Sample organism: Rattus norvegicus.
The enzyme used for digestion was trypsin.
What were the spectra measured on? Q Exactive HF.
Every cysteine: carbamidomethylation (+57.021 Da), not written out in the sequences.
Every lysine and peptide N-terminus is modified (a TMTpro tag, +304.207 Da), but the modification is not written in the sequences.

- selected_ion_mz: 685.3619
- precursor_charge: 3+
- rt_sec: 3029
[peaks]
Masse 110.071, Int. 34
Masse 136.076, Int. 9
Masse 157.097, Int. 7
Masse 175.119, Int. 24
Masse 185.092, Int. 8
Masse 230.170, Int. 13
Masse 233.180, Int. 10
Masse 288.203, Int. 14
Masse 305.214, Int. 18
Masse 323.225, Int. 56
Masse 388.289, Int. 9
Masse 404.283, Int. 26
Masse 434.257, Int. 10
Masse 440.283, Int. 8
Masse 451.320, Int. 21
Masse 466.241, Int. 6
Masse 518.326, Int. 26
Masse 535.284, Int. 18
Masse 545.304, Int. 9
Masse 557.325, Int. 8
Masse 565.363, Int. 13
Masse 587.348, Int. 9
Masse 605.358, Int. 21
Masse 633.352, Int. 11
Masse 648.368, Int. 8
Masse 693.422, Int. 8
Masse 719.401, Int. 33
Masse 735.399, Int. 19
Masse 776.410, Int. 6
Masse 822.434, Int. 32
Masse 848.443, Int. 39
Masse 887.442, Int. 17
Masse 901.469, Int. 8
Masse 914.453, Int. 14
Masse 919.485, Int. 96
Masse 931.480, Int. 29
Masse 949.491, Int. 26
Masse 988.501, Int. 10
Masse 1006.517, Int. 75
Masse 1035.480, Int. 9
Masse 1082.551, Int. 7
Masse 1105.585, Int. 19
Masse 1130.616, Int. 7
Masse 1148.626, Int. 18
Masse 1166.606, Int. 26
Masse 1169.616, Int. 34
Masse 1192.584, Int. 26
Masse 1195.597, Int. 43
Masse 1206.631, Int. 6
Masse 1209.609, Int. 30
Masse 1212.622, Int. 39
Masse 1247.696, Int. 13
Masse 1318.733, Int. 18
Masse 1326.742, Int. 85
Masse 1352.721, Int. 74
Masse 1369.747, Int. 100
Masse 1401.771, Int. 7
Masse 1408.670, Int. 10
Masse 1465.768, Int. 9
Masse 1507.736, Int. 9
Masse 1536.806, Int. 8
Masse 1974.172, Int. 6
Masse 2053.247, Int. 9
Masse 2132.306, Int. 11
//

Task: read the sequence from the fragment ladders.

The precursor has m/z 685.3619 and charge 3+, which gives a neutral mass of 2053.064 Da.

Here is the y series, read from the C-terminus and starting from water plus a proton (19.018):
y1 175.119: +156.101 = R
y(n) 535.284: +360.165 = an unresolved gap
y(n) 648.368: +113.084 = L/I
y(n) 735.399: +87.031 = S
y(n) 822.434: +87.035 = S
y(n) 919.485: +97.051 = P
y(n) 1006.517: +87.032 = S
y(n) 1105.585: +99.068 = V
y(n) 1206.631: +101.046 = T
The last y ion falls 847.44 short of MH+, which corresponds to an unresolved gap

b series | from N-terminus | start H+ (1.007):
b1 404.283: +403.276 = V with the terminal +304.21
b2 518.326: +114.043 = N
b3 605.358: +87.032 = S
b4 719.401: +114.043 = N
b5 848.443: +129.042 = E
b6 949.491: +101.048 = T

These singly charged ions give only part of the sequence: VNSNETVSPSSL[gap 360.165]R. L is written for L/I.

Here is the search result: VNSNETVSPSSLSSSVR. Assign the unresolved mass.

360.165: SSSV, 360.164 by calculation
The whole peptide comes to 2053.061 Da, against 2053.064 measured.

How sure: 0.99
Interpreted peaks:
175.119: y1
305.214: tag ion
404.283: b1
518.326: b2
535.284: y5
587.348: b3-H2O
605.358: b3
648.368: y6
719.401: b4
735.399: y7
822.434: y8
848.443: b5
901.469: y9-H2O
919.485: y9
931.480: b6-H2O
949.491: b6
988.501: y10-H2O
1006.517: y10
1105.585: y11
1206.631: y12